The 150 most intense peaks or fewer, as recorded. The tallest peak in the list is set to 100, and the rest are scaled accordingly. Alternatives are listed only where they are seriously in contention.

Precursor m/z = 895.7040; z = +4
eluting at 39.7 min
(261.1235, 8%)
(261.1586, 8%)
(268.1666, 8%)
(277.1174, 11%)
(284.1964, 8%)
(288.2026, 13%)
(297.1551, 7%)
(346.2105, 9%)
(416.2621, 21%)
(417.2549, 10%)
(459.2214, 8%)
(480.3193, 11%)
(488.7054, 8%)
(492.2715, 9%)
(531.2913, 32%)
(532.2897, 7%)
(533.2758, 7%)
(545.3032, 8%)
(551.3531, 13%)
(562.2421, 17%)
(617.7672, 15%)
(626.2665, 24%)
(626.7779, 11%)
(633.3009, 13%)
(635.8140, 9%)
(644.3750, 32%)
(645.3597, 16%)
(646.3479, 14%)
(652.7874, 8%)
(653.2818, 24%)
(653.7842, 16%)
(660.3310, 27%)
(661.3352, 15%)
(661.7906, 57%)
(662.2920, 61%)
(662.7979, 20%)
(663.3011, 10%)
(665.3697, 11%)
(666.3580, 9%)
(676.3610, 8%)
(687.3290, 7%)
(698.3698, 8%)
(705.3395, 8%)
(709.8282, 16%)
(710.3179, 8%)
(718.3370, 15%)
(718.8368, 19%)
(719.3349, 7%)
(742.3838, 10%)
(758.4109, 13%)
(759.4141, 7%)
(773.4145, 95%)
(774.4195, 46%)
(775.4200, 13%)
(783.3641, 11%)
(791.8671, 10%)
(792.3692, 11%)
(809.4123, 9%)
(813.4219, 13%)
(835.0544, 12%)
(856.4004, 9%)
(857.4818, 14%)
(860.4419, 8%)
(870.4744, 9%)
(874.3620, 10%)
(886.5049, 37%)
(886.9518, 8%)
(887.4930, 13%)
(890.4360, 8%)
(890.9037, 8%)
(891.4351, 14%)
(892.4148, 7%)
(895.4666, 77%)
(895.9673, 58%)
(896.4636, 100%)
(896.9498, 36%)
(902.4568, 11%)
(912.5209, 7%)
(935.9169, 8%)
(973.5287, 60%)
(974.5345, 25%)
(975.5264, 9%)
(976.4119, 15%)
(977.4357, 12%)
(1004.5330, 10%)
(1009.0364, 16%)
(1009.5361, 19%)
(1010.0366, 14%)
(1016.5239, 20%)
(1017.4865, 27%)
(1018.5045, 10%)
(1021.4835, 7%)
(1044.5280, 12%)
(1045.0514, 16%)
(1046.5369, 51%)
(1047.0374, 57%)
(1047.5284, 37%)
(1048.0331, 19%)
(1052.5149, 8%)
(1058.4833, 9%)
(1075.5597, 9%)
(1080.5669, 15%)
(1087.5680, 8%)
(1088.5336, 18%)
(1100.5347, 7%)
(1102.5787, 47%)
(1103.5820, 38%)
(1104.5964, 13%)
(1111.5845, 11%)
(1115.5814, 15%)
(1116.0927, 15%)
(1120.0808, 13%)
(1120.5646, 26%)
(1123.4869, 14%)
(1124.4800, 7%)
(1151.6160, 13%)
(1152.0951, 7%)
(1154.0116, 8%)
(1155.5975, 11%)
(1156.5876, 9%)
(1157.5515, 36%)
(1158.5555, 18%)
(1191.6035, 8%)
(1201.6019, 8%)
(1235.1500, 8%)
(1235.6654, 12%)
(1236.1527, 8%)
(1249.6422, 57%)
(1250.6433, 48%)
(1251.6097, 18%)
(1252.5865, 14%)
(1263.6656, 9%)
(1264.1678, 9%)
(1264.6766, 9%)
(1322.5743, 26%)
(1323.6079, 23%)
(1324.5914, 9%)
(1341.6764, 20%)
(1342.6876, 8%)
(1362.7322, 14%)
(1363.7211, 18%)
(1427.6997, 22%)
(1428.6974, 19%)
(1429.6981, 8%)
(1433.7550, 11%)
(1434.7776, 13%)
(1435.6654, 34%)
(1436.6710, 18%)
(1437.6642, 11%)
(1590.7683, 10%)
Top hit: LGLPVASTC(+57.02)EELAFPYLKYPELADELDQAAQK, almost certain
Molecular formula: C162H251N37O52S
Mass error: +0.4 ppm
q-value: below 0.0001
Species: Myxococcus xanthus
Annotation: 268.17 -> int GLP, 284.20 -> b3, 346.21 -> y3, 480.32 -> b5, 545.30 -> y5, 551.35 -> b6, 660.33 -> y6, 661.34 -> y6 13C, 665.37 -> int PYLKY, 705.34 -> y13-18^2, 773.41 -> y7, 774.42 -> y7 13C, 775.42 -> y7 13C2, 891.44 -> precursor-17^4, 902.46 -> y8, 1017.49 -> y9, 1046.54 -> y18^2, 1047.04 -> y18^2 13C, 1088.53 -> y10, 1120.08 -> y19^2, 1155.60 -> y20^2, 1157.55 -> b11, 1158.56 -> b11 13C, 1201.60 -> y11, 1341.68 -> b13, 1342.69 -> b13 13C, 1427.70 -> y13, 1428.70 -> y13 13C, 1429.70 -> y13 13C2, 1590.77 -> y14

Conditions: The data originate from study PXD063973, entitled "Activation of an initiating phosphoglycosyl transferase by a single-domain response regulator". The sample comes from Myxococcus xanthus DK 1622. Conditions of this sample: strain: DK1622 background; material: cells. Digested with trypsin. Data were collected with HCD fragmentation on Orbitrap Exploris 480.